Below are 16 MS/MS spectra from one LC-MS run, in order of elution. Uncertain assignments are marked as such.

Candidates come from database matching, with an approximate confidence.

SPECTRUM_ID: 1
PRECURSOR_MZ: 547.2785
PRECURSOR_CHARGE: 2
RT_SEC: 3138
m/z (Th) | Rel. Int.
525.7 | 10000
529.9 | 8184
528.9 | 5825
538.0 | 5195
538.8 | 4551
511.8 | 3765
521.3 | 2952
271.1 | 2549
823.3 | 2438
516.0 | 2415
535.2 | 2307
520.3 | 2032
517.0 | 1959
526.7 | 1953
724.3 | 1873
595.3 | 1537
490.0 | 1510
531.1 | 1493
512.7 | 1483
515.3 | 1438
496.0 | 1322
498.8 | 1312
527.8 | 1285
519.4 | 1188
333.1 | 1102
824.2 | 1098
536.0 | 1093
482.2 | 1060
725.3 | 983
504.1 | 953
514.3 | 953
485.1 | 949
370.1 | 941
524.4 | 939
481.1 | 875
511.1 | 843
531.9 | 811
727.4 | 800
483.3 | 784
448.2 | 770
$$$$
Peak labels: 595.3 (y5), 724.3 (y6), 823.3 (y7), 271.1 (b2), 370.1 (b3), 482.2 (b4-NH3), 538.0 (precursor-H2O²⁺), 725.3 (y6 M+1), 824.2 (y7 M+1)
Ranked matches:
1) [Carbamidomethyl]-VNVEYGLDK	30%
2) other	70%

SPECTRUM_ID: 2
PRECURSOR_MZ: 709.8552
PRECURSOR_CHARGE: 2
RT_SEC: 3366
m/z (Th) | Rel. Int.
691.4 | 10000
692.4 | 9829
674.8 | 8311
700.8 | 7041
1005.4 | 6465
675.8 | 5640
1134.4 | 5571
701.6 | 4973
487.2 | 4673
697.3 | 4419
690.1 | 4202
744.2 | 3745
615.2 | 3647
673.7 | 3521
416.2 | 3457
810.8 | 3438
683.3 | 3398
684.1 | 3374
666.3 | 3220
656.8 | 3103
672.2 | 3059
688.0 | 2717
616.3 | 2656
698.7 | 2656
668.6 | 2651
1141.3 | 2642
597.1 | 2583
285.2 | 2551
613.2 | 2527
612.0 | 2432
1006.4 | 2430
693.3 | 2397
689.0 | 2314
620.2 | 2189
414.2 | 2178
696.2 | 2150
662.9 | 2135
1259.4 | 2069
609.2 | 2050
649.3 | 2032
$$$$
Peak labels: 416.2 (y3), 487.2 (y4), 615.2 (y5), 744.2 (y6), 1005.4 (y8), 1134.4 (y9), 285.2 (b2), 414.2 (b3), 700.8 (precursor-H2O²⁺), 1006.4 (y8 M+1)
Ranked matches:
1) [Carbamidomethyl]-LNENFEQAQLR	65%
2) other	35%

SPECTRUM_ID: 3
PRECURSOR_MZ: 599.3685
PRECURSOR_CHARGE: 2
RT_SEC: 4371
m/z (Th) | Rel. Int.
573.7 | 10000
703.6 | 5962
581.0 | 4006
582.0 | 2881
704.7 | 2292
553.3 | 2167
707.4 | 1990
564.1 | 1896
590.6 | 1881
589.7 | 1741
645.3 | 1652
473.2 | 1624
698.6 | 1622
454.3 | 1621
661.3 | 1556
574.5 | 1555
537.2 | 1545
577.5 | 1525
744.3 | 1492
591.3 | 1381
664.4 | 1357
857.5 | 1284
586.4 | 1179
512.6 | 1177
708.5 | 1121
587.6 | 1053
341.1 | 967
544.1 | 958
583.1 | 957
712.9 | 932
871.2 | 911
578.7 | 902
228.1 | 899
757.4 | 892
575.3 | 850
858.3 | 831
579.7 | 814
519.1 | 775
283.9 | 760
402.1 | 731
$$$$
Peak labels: 402.1 (y3), 473.2 (y4), 645.3 (y6), 744.3 (y7), 857.5 (y8), 228.1 (b2), 341.1 (b3), 454.3 (b4), 553.3 (b5), 707.4 (b7-H2O), 590.6 (precursor-H2O²⁺), 708.5 (b7-H2O M+1), 858.3 (y8 M+1)
Ranked matches:
1) [Carbamidomethyl]-LGILVTAAQVR	70%
2) other	30%

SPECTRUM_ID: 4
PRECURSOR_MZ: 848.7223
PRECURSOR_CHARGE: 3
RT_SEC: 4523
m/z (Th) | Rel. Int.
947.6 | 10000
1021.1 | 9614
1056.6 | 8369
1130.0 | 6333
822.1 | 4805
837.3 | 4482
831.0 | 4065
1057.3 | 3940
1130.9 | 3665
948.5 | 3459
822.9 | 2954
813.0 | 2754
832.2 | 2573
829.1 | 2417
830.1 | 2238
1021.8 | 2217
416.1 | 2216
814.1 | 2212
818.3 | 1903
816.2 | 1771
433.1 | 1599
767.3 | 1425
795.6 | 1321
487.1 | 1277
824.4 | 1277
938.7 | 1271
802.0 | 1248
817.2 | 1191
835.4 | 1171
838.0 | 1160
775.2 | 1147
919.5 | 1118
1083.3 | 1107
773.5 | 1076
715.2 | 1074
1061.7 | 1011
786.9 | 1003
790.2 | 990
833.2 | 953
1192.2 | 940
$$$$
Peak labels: no ion series assigned
Ranked matches: no confident match

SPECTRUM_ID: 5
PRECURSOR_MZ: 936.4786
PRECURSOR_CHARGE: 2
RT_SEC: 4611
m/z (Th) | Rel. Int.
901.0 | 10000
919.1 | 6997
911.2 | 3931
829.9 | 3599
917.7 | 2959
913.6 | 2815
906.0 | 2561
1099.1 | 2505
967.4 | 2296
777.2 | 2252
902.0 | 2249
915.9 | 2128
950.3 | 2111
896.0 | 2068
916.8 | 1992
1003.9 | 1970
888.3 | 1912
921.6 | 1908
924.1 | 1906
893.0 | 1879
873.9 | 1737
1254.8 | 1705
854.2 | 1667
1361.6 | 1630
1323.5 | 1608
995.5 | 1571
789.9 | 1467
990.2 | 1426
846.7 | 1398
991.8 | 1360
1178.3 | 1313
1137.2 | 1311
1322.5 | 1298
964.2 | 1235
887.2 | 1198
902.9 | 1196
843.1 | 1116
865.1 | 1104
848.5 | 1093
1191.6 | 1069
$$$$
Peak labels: 777.2 (y8), 1361.6 (y13), 829.9 (y16²⁺), 967.4 (b9), 888.3 (y9-NH3)
Ranked matches:
1) [Carbamidomethyl]-GVALIIDEVQTGC[Carbamidomethyl]GPTGK	35%
2) other	65%

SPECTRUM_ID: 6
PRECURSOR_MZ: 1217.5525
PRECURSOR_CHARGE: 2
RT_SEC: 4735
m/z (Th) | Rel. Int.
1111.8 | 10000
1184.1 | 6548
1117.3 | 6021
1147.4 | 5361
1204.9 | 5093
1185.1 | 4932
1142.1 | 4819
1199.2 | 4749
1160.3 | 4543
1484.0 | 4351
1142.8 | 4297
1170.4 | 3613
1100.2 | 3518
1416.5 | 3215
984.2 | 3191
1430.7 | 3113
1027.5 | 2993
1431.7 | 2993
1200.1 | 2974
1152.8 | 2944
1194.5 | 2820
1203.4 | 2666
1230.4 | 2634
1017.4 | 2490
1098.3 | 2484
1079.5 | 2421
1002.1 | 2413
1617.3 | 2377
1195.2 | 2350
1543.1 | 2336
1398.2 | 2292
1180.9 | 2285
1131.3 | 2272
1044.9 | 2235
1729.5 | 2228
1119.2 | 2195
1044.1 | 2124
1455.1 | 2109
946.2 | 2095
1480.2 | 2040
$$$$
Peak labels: 1017.4 (y9), 1203.4 (y10), 1117.3 (b10), 1230.4 (b11), 1416.5 (b12), 1729.5 (b15)
Ranked matches:
1) HSYGNAEQDDLWAELTQEAQK via the M+1 peak	90%
Calculated monoisotopic mass: 2432.0880 Da; Residues whose order the peaks leave open: H1-D10, A13-L15, T16-K21

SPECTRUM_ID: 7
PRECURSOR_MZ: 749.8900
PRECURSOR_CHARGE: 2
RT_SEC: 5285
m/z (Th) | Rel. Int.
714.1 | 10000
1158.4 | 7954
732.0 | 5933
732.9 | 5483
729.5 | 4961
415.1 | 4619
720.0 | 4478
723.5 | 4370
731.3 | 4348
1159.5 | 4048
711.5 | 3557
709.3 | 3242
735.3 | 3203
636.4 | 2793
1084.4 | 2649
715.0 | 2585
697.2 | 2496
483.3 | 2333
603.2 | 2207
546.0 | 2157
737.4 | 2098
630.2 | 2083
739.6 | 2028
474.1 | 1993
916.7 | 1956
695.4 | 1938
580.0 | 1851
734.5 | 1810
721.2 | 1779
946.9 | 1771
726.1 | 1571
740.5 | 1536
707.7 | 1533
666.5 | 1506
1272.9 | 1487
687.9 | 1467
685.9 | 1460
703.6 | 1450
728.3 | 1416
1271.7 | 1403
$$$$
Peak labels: 415.1 (y4), 546.0 (y5), 1158.4 (y10), 580.0 (y10²⁺), 1271.7 (y11), 636.4 (y11²⁺), 711.5 (b6), 1084.4 (b9), 1159.5 (y10 M+1)
Ranked matches:
1) [Carbamidomethyl]-GILPLC[Carbamidomethyl]ELMPNGK	35%
2) other	65%

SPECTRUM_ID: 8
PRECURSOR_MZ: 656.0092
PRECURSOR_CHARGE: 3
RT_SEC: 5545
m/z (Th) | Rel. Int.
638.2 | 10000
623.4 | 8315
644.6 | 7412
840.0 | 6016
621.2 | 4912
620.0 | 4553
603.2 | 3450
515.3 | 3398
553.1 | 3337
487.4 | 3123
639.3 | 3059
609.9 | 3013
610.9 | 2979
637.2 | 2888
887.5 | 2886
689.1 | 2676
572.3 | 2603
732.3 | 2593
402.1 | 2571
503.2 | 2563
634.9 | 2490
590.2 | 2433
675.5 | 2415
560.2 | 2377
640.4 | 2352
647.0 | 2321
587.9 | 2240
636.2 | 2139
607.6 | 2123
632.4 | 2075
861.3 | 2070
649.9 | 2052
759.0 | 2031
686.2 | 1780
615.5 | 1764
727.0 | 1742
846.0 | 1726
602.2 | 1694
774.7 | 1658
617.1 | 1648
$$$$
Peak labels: 503.2 (y4), 590.2 (y5), 632.4 (b11²⁺), 689.1 (b12²⁺), 840.0 (b15²⁺), 572.3 (y5-H2O), 587.9 (b10-H2O²⁺), 623.4 (b11-H2O²⁺), 553.1 (b9²⁺ or y10²⁺), 732.3 (b6 or b13²⁺), 861.3 (b7 or y8)
Ranked matches:
1) [Carbamidomethyl]-RGLAYNEIMSALSNTLR	65%
2) other	35%

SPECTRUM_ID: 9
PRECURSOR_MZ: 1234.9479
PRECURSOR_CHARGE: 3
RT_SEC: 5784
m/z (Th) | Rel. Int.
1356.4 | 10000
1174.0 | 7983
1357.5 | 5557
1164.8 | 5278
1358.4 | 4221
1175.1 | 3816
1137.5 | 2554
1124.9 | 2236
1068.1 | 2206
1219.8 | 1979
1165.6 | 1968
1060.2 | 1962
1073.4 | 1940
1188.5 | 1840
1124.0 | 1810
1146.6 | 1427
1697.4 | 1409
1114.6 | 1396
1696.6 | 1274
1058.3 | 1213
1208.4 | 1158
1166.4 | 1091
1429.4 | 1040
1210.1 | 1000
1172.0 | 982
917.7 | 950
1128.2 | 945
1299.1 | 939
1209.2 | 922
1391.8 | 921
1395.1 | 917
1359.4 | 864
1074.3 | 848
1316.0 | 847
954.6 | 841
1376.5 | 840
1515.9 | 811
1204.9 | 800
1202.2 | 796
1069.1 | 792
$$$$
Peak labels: 1073.4 (y9), 1188.5 (y10), 1356.4 (y12), 1060.2 (y19²⁺), 1137.5 (y21²⁺), 1146.6 (y31³⁺), 1429.4 (b12), 1696.6 (b15), 1124.0 (b20²⁺), 1174.0 (b21²⁺), 1128.2 (y21-H2O²⁺), 1074.3 (y9 M+1), 1357.5 (y12 M+1), 1697.4 (b15 M+1)
Ranked matches:
1) TYTIHPQPPSFC[Carbamidomethyl]PGLPINILVPADPC[Carbamidomethyl]PAC[Carbamidomethyl]IEAR via the M+1 peak	80%
2) TYTIHPQPPSFC[Carbamidomethyl]PGLPIN[Deamidated]ILVPADPC[Carbamidomethyl]PAC[Carbamidomethyl]IEAR	10%
Deamidation and a 13C precursor both add about 1 Da.

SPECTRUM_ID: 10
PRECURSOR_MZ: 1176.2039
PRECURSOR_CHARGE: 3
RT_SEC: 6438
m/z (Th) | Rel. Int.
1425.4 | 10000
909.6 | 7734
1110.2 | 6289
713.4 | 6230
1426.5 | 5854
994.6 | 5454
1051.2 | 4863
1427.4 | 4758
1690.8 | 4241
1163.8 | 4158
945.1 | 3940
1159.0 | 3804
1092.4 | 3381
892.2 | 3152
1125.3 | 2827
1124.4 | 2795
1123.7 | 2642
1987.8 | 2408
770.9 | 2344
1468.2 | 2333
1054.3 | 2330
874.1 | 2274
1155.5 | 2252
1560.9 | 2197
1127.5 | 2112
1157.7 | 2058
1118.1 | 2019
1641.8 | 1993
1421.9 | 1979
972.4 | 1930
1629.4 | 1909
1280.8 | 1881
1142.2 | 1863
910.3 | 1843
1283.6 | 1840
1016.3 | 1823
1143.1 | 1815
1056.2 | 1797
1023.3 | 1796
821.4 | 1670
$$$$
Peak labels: 1054.3 (y9), 1425.4 (y13), 713.4 (y13²⁺), 1560.9 (y29²⁺), 1016.3 (b9), 874.1 (b16²⁺), 909.6 (b17²⁺), 945.1 (b18²⁺), 1987.8 (b19), 994.6 (b19²⁺), 1051.2 (b20²⁺), 1426.5 (y13 M+1)
Ranked matches:
1) AGFEYYDLGPGSDTC[Carbamidomethyl]IAAVIPGC[Carbamidomethyl]GASDLTC[Carbamidomethyl]LFK via the M+1 peak	60%
2) other	40%

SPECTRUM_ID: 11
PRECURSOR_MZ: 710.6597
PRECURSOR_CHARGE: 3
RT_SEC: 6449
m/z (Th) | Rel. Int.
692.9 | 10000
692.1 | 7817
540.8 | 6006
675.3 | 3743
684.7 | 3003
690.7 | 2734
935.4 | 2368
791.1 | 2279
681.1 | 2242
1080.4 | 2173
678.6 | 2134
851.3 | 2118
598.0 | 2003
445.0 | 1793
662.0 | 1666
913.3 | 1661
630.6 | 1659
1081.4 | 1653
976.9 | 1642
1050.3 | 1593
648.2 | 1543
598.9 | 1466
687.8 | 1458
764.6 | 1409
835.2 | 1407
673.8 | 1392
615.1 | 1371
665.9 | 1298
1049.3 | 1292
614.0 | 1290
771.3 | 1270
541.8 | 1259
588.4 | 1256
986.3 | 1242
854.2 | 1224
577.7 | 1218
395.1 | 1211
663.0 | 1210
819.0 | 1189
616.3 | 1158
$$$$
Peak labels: 395.1 (y3), 854.2 (y8), 1080.4 (y10), 540.8 (y10²⁺), 598.0 (y11²⁺), 935.4 (b7), 1049.3 (b8), 673.8 (b11²⁺), 1081.4 (y10 M+1)
Ranked matches:
1) AC[Carbamidomethyl]C[Carbamidomethyl]WMLLNPEAMASVFTK via the M+1 peak	60%
2) other	40%

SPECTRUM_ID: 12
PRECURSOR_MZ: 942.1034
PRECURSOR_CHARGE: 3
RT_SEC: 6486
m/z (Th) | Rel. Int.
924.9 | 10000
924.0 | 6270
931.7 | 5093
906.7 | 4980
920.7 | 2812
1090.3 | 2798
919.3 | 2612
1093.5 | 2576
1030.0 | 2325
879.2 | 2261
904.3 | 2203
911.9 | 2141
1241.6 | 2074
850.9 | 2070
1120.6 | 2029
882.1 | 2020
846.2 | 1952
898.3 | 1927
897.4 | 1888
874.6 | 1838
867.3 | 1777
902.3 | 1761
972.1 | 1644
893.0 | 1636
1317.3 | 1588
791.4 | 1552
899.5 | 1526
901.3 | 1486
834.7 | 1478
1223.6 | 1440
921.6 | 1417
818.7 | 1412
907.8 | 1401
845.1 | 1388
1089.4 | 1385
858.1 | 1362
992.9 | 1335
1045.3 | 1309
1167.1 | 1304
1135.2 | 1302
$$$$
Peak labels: 791.4 (y7), 924.0 (y17²⁺), 846.2 (b8), 818.7 (b16²⁺)
Ranked matches:
1) SGNQETNDMIGQFGVGFYSAFLVADR via the M+1 peak	20%
2) YAYGATC[Carbamidomethyl]VRNC[Carbamidomethyl]PEHLLKDNGAC[Carbamidomethyl]VR	5%
3) other	75%
Different peptides fit this precursor.

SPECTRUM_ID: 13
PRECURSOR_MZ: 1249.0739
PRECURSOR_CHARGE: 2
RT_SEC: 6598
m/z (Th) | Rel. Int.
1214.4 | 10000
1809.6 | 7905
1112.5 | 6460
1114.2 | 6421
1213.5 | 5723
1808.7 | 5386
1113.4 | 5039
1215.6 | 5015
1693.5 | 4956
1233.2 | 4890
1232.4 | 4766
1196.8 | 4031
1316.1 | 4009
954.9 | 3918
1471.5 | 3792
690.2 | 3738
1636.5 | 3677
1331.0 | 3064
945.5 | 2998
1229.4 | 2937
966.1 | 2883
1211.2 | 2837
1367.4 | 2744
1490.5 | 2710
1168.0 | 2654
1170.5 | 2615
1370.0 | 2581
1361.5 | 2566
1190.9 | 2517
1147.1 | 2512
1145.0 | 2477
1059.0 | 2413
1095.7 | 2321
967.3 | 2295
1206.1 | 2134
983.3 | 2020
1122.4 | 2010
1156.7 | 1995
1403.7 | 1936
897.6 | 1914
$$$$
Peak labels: 1112.5 (y9), 1213.5 (y10), 1636.5 (y13), 1693.5 (y14), 690.2 (b6), 1147.1 (y19-H2O²⁺), 1367.4 (b12-H2O), 1113.4 (y9 M+1)
Ranked matches:
1) DAYQLVNGFQ[Deamidated]FTPDFFC[Carbamidomethyl]ASLR	30%
2) DAYQLVN[Deamidated]GFQFTPDFFC[Carbamidomethyl]ASLR	25%
3) other	45%
Same sequence; the site is what is uncertain.

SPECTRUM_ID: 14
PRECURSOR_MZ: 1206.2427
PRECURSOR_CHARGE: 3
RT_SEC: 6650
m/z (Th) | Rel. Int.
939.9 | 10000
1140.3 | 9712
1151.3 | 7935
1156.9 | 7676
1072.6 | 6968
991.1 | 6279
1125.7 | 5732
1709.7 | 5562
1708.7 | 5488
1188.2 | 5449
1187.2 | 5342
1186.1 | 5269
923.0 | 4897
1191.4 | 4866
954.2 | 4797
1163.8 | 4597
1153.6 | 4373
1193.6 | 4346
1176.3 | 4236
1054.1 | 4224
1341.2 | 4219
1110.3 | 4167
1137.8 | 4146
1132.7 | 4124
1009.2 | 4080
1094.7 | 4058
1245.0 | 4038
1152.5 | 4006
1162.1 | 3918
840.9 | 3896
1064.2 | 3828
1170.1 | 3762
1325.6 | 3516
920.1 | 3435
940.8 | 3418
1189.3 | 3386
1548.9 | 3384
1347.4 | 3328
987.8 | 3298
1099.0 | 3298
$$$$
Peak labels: 1708.7 (y14), 954.2 (b16²⁺), 1709.7 (y14 M+1)
Ranked matches:
1) FYPKDEINAEMVDLLQPYFNFPQYTFDAAK via the M+2 peak	30%
2) other	70%

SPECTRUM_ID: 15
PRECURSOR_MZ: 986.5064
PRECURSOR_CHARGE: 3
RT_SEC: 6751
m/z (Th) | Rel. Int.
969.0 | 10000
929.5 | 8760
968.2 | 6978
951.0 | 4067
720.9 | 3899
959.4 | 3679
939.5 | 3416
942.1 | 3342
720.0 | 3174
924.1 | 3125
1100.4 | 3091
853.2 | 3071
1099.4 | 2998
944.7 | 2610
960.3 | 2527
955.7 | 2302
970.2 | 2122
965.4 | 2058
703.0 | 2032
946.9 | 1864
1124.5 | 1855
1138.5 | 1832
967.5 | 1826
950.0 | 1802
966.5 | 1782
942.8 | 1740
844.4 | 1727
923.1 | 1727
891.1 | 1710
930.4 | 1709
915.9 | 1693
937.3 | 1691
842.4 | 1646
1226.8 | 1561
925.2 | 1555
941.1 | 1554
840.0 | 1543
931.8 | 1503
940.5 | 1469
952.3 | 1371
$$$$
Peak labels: 842.4 (y8), 1099.4 (y10), 853.2 (y15²⁺), 1138.5 (b10), 929.5 (b16²⁺), 969.0 (b17-H2O²⁺)
Ranked matches:
1) IPEEWLSLGLIEGEQYPC[Carbamidomethyl]PGLAFLPK via the M+1 peak	50%
2) other	50%

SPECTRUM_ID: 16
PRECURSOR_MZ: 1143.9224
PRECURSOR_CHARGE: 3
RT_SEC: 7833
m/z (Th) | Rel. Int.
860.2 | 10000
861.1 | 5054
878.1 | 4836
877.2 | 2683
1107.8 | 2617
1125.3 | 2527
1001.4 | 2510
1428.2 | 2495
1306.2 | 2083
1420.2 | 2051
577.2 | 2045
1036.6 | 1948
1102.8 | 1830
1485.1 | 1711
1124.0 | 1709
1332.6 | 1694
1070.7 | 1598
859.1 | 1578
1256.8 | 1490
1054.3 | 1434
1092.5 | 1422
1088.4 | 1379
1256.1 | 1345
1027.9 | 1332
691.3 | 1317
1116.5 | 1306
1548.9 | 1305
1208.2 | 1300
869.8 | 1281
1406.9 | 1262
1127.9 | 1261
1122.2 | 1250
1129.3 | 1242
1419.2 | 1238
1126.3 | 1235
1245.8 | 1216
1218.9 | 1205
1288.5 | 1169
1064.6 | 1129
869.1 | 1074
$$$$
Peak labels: 1088.4 (y11), 1288.5 (y13), 691.3 (y20³⁺), 1092.5 (y21²⁺), 1428.2 (y27²⁺), 1245.8 (b12), 1127.9 (b21²⁺), 1070.7 (y11-H2O), 1256.1 (y24²⁺ or b24²⁺)
Ranked matches:
1) SFVGALELTVDLLDSDDHNVLSAVC[Carbamidomethyl]AAIATIAK via the M+1 peak	50%
2) SFVGALELTVDLLDSDDHN[Deamidated]VLSAVC[Carbamidomethyl]AAIATIAK	20%
3) other	30%
Deamidation and a 13C precursor both add about 1 Da.

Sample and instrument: The sample was prepared from Pieris rapae rapae. Recorded for this sample: health: wild-caught adult male. The peptides result from digestion with trypsin. MS2 spectra: CID, acquired on Orbitrap Fusion Lumos. Low-resolution MS/MS; allow 0.5 m/z on fragment masses.